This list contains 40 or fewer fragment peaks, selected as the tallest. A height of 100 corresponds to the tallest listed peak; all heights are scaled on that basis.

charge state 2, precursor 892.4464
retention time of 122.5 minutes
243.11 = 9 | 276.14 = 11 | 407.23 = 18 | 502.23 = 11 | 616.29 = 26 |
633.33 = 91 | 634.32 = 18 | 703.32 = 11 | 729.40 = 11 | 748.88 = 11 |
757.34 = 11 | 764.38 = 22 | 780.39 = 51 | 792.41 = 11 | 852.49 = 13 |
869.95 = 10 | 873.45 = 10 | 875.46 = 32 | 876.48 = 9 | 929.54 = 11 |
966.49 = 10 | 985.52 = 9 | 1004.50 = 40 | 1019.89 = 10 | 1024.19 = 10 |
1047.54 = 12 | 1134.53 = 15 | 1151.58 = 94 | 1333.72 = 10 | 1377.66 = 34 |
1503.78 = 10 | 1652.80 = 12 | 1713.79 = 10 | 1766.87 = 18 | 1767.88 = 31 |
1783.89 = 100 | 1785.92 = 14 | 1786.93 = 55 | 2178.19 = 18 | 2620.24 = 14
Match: LTGKDVNFEFPEFQL
Conf.: highly likely
Mods: none | Chemical formula: C84H122N18O25 | Bond coverage: 5 of 14 | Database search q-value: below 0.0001 | From protein: Small ribosomal subunit protein eS7 (RPS7, P62081) | Observed mass: 1782.878 Da | Order not fixed by the main ion series: L1-F8, P11-E12, F13-Q14
Annotated peaks: 276.14 [int(FQ)] | 407.23 [y(3)] | 502.23 [int(PEFQ)] | 616.29 [y(5)-NH3] | 633.33 [y(5)] | 780.39 [y(6)] | 875.46 [b(8)] | 1004.50 [b(9)] | 1134.53 [b(10)-NH3] | 1151.58 [b(10)] | 1377.66 [b(12)] | 1652.80 [b(14)] | 1783.89 [precursor]

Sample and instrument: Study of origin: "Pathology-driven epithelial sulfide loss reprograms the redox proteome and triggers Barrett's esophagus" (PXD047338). The specimen is from Homo sapiens. Experimental condition: material: esophageal biopsy. The digesting enzyme was trypsin. These spectra were measured on timsTOF Pro 2.